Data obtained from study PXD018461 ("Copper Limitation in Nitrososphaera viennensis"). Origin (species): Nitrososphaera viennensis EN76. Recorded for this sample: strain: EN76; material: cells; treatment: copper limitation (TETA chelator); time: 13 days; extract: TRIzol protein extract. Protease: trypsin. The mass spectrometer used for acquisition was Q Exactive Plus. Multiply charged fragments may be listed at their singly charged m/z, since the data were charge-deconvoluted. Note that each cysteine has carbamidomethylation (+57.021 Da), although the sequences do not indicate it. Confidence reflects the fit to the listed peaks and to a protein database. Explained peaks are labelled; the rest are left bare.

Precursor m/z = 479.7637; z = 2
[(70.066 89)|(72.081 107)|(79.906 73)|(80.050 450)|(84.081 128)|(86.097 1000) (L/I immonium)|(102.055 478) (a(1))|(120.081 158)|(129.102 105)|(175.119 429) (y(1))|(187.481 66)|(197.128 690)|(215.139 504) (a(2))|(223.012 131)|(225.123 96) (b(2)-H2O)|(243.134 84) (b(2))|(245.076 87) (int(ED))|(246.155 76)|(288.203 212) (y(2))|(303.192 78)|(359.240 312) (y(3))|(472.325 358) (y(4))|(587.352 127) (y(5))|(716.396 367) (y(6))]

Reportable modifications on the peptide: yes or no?
Modifications to report: none.

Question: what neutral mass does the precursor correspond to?
Take the m/z, subtract 1.00728, multiply what remains by 2, and you get 957.513 Da.

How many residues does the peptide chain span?
It contains 8 residues.

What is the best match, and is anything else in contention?
* ELEDLALR (confidence 0.99)

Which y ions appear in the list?
y1, y2, y3, y4, y5 and y6.

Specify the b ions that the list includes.
b2.